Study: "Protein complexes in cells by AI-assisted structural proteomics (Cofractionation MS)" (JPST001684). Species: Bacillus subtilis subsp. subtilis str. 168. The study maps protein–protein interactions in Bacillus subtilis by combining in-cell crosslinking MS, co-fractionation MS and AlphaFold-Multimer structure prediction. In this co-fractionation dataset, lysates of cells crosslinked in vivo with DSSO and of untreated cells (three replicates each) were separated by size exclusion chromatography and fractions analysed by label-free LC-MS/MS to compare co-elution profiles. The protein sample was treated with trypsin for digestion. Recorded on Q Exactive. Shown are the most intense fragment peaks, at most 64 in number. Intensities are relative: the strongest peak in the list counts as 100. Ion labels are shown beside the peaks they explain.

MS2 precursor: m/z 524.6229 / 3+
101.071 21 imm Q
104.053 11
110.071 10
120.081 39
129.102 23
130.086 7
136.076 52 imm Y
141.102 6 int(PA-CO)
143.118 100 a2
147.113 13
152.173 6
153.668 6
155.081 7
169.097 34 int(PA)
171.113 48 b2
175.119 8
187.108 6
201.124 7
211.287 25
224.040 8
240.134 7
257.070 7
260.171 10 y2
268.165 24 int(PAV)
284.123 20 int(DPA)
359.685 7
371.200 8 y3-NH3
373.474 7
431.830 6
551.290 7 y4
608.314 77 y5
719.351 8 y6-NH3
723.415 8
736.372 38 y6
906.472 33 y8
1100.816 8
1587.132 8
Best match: AVIDPAVGLQGYQAR[+14.0157] - favoured, 70%
Measured neutral mass: 1570.847 Da